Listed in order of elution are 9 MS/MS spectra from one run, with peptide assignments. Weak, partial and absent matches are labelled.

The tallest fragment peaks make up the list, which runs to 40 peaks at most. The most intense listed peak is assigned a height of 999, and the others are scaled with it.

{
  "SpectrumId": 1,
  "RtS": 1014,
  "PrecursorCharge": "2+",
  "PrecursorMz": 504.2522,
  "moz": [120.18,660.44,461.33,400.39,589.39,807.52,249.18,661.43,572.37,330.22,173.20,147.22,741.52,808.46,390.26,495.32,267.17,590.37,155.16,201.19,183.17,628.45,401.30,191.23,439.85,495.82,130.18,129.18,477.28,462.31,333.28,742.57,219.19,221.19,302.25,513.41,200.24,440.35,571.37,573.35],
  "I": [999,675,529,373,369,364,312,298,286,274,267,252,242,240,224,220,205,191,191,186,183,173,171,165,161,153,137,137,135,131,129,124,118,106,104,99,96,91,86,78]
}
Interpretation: EAFAQAGWK (high)
Mass error: +2.6 ppm
Protein: Sulfate adenylyltransferase (sat, A9A541)
Matched peaks:
  120.18 Imm-F
  660.44 y6
  461.33 y4
  589.39 y5
  807.52 y7
  661.43 y6 13C
  572.37 y5-NH3
  330.22 b3-H2O
  173.20 a2
  147.22 y1
  808.46 y7 13C
  390.26 y3
  495.32 parent-H2O++
  590.37 y5 13C
  201.19 b2
  183.17 b2-H2O
  439.85 y8++
  130.18 y1-NH3
  129.18 y1-H2O
  462.31 y4 13C
  333.28 y2
  573.35 y5-NH3 13C

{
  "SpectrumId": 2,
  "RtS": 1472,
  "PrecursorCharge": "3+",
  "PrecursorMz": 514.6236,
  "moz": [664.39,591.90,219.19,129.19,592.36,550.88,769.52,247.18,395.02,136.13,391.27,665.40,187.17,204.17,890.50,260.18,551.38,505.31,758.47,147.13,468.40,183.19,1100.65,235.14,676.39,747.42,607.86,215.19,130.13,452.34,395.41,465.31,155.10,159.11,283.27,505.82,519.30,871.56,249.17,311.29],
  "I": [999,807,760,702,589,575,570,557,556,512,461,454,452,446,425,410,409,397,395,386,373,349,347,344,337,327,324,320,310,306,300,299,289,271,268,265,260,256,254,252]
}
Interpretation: ITLNPLSEEEIRK (fairly high)
Mass error: +1.9 ppm
Protein: NACHT domain-containing protein (Nmar_1472, A9A4R4)
Matched peaks:
  664.39 y11++
  129.19 y1-H2O
  550.88 y9++
  187.17 a2
  890.50 y7
  147.13 y1
  1100.65 y9
  607.86 y10++
  215.19 b2
  311.29 b3-NH3

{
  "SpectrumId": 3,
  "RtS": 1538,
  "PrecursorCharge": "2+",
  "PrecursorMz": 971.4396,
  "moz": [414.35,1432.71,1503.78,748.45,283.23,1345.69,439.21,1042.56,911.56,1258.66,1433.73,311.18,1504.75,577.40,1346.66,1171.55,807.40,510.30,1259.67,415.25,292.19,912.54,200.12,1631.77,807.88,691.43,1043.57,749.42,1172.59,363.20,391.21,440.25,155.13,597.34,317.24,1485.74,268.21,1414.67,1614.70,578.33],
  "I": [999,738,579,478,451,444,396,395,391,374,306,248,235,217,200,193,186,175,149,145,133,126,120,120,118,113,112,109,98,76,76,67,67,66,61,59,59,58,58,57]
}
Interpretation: FYQASSSEMYGNYPGIK (high)
Mass error: +1.6 ppm
Protein: GDP-mannose 4,6-dehydratase (gmd, A9A1S9)
Matched peaks:
  414.35 y4
  1432.71 y13
  1503.78 y14
  748.45 y7
  283.23 a2
  1345.69 y12
  439.21 b3
  1042.56 y9
  911.56 y8
  1258.66 y11
  1433.73 y13 13C
  311.18 b2
  1504.75 y14 13C
  577.40 y5
  1346.66 y12 13C
  1171.55 y10
  807.40 y15-H2O++
  510.30 b4
  1259.67 y11 13C
  415.25 y4 13C
  912.54 y8 13C
  1631.77 y15
  691.43 y6
  1043.57 y9 13C
  749.42 y7 13C
  1172.59 y10 13C
  440.25 b3 13C
  597.34 b5
  317.24 y3
  1485.74 y14-H2O
  1414.67 y13-H2O
  1614.70 y15-NH3
  578.33 y5 13C

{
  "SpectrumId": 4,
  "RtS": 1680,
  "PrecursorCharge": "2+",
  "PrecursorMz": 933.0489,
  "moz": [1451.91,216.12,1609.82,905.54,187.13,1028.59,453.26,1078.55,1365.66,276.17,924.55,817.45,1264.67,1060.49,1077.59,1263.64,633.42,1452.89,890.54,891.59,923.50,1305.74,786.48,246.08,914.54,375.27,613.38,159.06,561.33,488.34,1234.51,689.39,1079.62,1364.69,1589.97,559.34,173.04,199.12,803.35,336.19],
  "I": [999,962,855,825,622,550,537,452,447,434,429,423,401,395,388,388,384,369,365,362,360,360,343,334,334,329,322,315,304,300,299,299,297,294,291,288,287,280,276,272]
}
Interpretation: VVSKPGQNGIVNAILVKE (fairly high)
Mass error: +2.7 ppm
Protein: Small ribosomal subunit protein eS8 (rps8e, A9A203)
Matched peaks:
  1451.91 y14
  276.17 y2
  1264.67 b13
  1452.89 y14 13C
  786.48 y7
  375.27 y3
  488.34 y4
  689.39 b14++
  1589.97 b16
  199.12 b2

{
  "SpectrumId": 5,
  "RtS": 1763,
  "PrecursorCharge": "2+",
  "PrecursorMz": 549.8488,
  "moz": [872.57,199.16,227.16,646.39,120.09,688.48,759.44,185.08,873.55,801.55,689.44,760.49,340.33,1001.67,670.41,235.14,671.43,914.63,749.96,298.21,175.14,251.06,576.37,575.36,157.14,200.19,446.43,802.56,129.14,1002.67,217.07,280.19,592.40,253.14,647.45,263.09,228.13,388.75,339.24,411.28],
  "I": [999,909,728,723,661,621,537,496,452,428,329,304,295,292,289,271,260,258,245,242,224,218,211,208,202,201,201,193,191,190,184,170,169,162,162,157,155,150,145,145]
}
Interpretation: IILLGIQGSGK (fairly high)
Mass error: +2.0 ppm
Protein: Signal recognition particle 54 kDa protein (srp54, A9A214)
Matched peaks:
  872.57 y9
  199.16 a2
  227.16 b2
  646.39 y7
  759.44 y8
  873.55 y9 13C
  760.49 y8 13C
  340.33 b3
  129.14 y1-H2O
  647.45 y7 13C

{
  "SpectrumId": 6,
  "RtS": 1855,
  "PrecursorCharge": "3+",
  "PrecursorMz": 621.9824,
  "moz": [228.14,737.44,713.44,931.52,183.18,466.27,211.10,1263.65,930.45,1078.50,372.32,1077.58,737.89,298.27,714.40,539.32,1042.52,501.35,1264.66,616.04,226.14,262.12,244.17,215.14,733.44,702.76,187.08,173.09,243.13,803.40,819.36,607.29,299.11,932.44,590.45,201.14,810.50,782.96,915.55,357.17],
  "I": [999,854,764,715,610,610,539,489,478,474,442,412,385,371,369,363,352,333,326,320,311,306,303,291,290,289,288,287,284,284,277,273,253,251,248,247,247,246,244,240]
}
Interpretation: LNYPISVFGC(cam)PDEPKK (high)
Mass error: +0.9 ppm
Protein: Zn-dependent hydrolase of the beta-lactamase fold-like protein (Nmar_0163, A9A1T8)
Matched peaks:
  228.14 b2
  737.44 y13++
  713.44 y6
  211.10 b2-NH3
  1263.65 y11
  930.45 y8
  372.32 y3
  1077.58 y9
  714.40 y6 13C
  539.32 y9++
  501.35 y4
  1264.66 y11 13C
  819.36 y14++
  357.17 y6++

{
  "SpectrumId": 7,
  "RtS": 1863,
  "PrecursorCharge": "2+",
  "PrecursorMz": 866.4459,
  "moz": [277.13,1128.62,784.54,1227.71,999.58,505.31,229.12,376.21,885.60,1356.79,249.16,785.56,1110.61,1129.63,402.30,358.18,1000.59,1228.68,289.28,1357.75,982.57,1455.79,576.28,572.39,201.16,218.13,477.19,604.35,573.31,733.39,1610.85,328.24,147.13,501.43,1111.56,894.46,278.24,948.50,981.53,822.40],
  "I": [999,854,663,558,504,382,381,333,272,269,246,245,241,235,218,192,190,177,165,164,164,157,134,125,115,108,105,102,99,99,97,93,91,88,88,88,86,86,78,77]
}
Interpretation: FEVEVENTPDAVLAAK (high)
Mass error: +2.6 ppm
Protein: Nicotinate-nucleotide pyrophosphorylase [carboxylating] (Nmar_1237, A9A1F4)
Matched peaks:
  277.13 b2
  1128.62 y11
  784.54 y8
  1227.71 y12
  999.58 y10
  505.31 b4
  376.21 b3
  885.60 y9
  1356.79 y13
  249.16 a2
  785.56 y8 13C
  1110.61 y11-H2O
  1129.63 y11 13C
  402.30 y4
  358.18 b3-H2O
  1000.59 y10 13C
  1228.68 y12 13C
  289.28 y3
  1357.75 y13 13C
  982.57 y10-NH3
  1455.79 y14
  576.28 a5
  572.39 y6
  201.16 y2-NH3
  218.13 y2
  477.19 a4
  604.35 b5
  733.39 b6
  147.13 y1
  501.43 y5
  948.50 b8
  981.53 y10-H2O

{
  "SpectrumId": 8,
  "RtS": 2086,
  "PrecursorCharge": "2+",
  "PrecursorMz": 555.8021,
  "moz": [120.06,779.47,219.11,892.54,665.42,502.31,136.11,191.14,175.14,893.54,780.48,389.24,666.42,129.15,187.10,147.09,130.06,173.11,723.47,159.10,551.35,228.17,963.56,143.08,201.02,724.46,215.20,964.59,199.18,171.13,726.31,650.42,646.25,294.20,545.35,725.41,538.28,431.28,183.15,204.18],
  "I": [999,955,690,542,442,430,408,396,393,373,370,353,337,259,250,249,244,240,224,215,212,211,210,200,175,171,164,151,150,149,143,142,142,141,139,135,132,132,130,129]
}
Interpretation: FALNYLVDR (high)
Mass error: +2.4 ppm
Protein: Solute binding protein-like protein (Nmar_0618, A9A385)
Matched peaks:
  779.47 y6
  219.11 b2
  892.54 y7
  665.42 y5
  502.31 y4
  136.11 Imm-Y
  191.14 a2
  175.14 y1
  893.54 y7 13C
  780.48 y6 13C
  389.24 y3
  963.56 y8
  964.59 y8 13C

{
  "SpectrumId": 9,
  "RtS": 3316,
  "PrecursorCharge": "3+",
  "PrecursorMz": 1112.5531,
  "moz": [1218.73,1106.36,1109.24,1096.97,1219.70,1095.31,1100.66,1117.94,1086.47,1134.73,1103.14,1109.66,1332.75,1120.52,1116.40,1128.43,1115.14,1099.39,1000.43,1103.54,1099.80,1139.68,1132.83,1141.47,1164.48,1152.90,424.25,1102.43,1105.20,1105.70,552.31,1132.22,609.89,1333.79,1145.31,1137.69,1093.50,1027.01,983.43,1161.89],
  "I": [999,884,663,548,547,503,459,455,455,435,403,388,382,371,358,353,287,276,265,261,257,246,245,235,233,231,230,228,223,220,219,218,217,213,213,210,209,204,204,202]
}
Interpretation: YKSAVGLQFHLEVNEEMVNLWLDNTEEK (low) / TGKFDHIVM(ox)STTGSGSASKDMIGSVSNHVLQK (very low)
Matched peaks for the first candidate:
  1095.31 b19++
  1103.14 y18++
  424.25 b8++

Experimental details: Sample species: Nitrosopumilus maritimus SCM1. The study asks how growth temperature and iron availability interact to shape iron requirements and iron use efficiency in the marine ammonia-oxidizing archaeon Nitrosopumilus maritimus SCM1. Cultures were grown at 23, 27 and 32 °C under low-iron (250 nM) and high-iron (1.25 µM) conditions, and whole-cell proteomes were compared. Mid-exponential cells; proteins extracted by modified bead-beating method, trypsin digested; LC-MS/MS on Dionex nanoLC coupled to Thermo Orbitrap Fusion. Experimental condition: strain: SCM1; material: whole cells; medium: trace metal clean medium with 1 mM ammonia. Protease for the digest: trypsin. Measured on Orbitrap Fusion. The fragment scans are low resolution (about ±0.5 m/z).